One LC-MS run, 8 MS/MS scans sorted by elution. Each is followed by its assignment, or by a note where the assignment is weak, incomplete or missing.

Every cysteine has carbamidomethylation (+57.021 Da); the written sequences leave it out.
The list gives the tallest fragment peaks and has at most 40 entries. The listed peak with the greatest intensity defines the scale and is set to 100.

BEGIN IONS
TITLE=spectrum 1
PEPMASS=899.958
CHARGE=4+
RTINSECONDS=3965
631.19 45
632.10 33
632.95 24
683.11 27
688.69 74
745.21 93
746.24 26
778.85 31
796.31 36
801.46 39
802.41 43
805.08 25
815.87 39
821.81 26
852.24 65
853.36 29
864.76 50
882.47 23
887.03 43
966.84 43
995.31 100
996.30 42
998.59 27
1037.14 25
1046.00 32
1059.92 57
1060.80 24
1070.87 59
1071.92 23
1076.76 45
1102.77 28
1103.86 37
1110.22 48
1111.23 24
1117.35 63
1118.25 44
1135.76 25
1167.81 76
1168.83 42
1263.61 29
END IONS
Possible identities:
  GNVVALVHDTEGATDEGNDTLLN[Deamidated]GLSHQSHLILR (prob. 35%)
Ion assignments: 966.84 [y17(2+)], 995.31 [y18(2+)], 1059.92 [y19(2+)], 1117.35 [y20(2+)], 1167.81 [y21(2+)], 778.85 [y21(3+)], 821.81 [y23(3+)], 864.76 [y24(3+)], 1076.76 [y30(3+)], 1263.61 [b13], 683.11 [b14(2+)], 805.08 [b16(2+)], 998.59 [b20(2+)], 1102.77 [b22-H2O(2+)], 745.21 [y20(3+) or y13(2+)], 1135.76 [b11 or b33-H2O(3+)]

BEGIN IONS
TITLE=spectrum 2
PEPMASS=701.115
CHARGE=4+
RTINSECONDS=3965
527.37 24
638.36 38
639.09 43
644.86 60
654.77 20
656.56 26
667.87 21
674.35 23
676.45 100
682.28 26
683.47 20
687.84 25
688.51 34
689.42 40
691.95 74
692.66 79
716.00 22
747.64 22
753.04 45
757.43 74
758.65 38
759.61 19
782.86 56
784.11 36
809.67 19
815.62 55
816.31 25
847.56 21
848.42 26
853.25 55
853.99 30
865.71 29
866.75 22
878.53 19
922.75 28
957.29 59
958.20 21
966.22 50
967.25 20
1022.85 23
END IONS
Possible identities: no reliable match

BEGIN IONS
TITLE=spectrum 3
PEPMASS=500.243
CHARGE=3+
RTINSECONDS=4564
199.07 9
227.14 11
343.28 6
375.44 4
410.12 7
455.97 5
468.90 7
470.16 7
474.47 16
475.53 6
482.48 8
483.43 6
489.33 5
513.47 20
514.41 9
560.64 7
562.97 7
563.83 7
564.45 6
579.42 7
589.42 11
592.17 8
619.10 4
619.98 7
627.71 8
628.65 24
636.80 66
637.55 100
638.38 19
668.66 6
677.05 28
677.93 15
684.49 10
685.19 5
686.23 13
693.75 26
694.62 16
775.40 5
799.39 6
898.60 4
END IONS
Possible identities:
  LICCDILDVLDK + a sodium ion in place of a proton (+21.982 Da) (site open) (prob. 90%)
Ion assignments: 375.44 [y3], 474.47 [y4], 589.42 [y5], 636.80 [y10(2+)], 693.75 [y11(2+)], 227.14 [b2], 455.97 [b7(2+)], 513.47 [b8(2+)], 562.97 [b9(2+)], 677.05 [b11(2+)], 475.53 [y4 isotope]

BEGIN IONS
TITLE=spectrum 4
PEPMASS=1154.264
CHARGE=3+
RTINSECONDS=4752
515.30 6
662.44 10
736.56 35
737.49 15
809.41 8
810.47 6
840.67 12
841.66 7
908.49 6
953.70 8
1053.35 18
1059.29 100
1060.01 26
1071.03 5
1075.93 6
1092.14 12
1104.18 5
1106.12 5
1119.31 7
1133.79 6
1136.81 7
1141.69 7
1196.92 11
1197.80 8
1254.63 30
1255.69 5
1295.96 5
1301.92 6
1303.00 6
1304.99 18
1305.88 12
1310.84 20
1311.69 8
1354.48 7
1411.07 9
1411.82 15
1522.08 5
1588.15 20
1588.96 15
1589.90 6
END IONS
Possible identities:
  DAVPTGVLVTN[Deamidated]GDYDREQFADN[Deamidated]QIPLLVIGTK (prob. 30%)
  DAVPTGVLVTN[Deamidated]GDYDREQ[Deamidated]FADNQIPLLVIGTK (prob. 15%)
  DAVPTGVLVTN[Deamidated]GDYDREQFADNQ[Deamidated]IPLLVIGTK (prob. 15%)
  DAVPTGVLVTNGDYDREQ[Deamidated]FADN[Deamidated]QIPLLVIGTK (prob. 10%)
The peaks do not settle the modification site.
Ion assignments for the leading candidate: 840.67 [y8], 1196.92 [y11], 1304.99 [y23(2+)], 1411.07 [y25(2+)], 1588.15 [y29(2+)], 1059.29 [y29(3+)], 1075.93 [b20(2+)], 1254.63 [b23(2+) or y22(2+)], 841.66 [y8 isotope], 1197.80 [y11 isotope]

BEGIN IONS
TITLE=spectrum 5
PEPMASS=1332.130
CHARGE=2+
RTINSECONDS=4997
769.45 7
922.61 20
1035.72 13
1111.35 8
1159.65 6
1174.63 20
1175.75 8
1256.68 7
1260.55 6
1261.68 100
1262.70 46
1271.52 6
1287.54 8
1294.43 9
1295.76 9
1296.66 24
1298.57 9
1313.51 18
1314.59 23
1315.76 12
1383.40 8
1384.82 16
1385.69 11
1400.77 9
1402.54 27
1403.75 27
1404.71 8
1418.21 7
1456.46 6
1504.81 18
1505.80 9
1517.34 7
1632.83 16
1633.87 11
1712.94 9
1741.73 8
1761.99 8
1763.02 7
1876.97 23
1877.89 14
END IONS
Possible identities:
  LSLESEGAN[Deamidated]EGATAAPELSALEEAFR (prob. 85%)
Order taken from the database: L1-E4, S5-A8, G11-A12, P16-E17, S19-R26
Ion assignments: 922.61 [y8], 1035.72 [y9], 1261.68 [y11], 1403.75 [y13], 1504.81 [y14], 1632.83 [y16], 1761.99 [y17], 1876.97 [y18], 1111.35 [y22(2+)], 1159.65 [b12], 1260.55 [b13], 1402.54 [b15], 1741.73 [b18], 769.45 [b8-H2O], 1314.59 [b14-NH3], 1262.70 [y11 isotope], 1315.76 [b14-NH3 isotope], 1404.71 [y13 isotope], 1505.80 [y14 isotope], 1633.87 [y16 isotope], 1763.02 [y17 isotope], 1877.89 [y18 isotope]

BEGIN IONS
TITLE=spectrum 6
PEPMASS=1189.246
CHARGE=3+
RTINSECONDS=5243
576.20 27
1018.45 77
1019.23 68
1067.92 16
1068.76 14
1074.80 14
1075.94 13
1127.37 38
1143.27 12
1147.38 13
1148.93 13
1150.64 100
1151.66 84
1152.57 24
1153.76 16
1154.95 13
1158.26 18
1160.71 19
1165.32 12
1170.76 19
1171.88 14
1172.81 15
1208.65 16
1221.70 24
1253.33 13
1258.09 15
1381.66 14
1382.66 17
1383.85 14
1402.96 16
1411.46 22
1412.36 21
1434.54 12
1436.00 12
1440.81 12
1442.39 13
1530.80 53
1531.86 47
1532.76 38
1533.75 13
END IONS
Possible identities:
  CLGELICTLNAAN[Deamidated]VPAGTEVVCAPPTAYIDFAR picked at isotope +1 (prob. 25%)
  CLGELICTLN[Deamidated]AAN[Deamidated]VPAGTEVVCAPPTAYIDFAR (prob. 10%)
  CLGELICTLN[Deamidated]AANVPAGTEVVCAPPTAYIDFAR picked at isotope +1 (prob. 5%)
A deamidated peptide is hard to tell from a heavier isotope of the unmodified one.
Ion assignments for the leading candidate: 1150.64 [y10], 1221.70 [y11], 1381.66 [y12], 1018.45 [y19(2+)], 1067.92 [y20(2+)], 1160.71 [y22(2+)], 1253.33 [y24(2+)], 1530.80 [b14], 1172.81 [b22(2+)], 1151.66 [y10 isotope], 1531.86 [b14 isotope]

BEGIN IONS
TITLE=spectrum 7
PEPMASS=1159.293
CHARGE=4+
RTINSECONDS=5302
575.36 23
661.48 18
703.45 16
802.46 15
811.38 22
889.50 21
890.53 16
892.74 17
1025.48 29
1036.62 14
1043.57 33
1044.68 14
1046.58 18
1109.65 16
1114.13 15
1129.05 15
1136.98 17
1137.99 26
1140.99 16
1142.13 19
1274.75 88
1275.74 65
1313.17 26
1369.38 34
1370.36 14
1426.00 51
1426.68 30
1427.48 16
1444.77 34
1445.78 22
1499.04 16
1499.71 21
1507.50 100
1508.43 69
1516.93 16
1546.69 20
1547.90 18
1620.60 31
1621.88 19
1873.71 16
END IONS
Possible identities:
  NEELGQLYQDQEVPKPEYWGGYILYPQ[Deamidated]VMEFWQGQTNR (prob. 20%)
  N[Deamidated]EELGQLYQDQEVPKPEYWGGYILYPQVMEFWQGQTNR (prob. 10%)
  NEELGQLYQDQ[Deamidated]EVPKPEYWGGYILYPQVMEFWQGQTNR (prob. 5%)
  NEELGQLYQ[Deamidated]DQEVPKPEYWGGYILYPQVMEFWQGQTNR (prob. 5%)
The peaks do not settle the modification site.
Ion assignments for the leading candidate: 575.36 [y5], 703.45 [y6], 889.50 [y7], 1036.62 [y8], 1621.88 [y13], 811.38 [y13(2+)], 1546.69 [b13], 1369.38 [b23(2+)], 1426.00 [b24(2+)], 1507.50 [b25(2+)], 1620.60 [b27(2+)], 1873.71 [b31(2+)]

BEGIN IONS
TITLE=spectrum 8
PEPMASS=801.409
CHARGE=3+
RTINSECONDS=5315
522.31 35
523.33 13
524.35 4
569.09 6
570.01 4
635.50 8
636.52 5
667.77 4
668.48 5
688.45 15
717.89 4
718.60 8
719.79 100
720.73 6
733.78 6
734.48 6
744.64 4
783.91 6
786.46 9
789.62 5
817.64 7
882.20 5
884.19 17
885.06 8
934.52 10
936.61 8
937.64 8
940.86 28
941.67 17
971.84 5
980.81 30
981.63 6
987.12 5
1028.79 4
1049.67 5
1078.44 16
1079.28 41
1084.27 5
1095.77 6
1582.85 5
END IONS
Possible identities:
  VLFSGDVVYDGSLIDWLPYSR picked at isotope +1 (prob. 90%)
Order taken from the database: V1-V7, G11-L13, D15-W16, P18-R21
Ion assignments: 522.31 [y4], 635.50 [y5], 936.61 [y7], 1049.67 [y8], 718.60 [b7], 817.64 [b8], 980.81 [b9], 1095.77 [b10], 733.78 [b14(2+)], 884.19 [b16(2+)], 789.62 [a8], 940.86 [b17(2+) or y16-H2O(2+)], 523.33 [y4 isotope], 981.63 [b9 isotope]

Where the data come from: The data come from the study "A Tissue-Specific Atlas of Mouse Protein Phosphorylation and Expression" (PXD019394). Species sampled: Mus musculus. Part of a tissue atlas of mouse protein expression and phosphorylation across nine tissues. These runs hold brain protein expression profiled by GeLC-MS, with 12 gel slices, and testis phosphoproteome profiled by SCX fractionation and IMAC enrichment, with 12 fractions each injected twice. Sample conditions: run type: fraction series; material: brain; extract: whole proteome, in-gel tryptic digest; fraction: 10. enzyme=trypsin. Instrument: LTQ Orbitrap (fragmentation by CID). Fragment masses are of low resolution, good to about 0.5 m/z.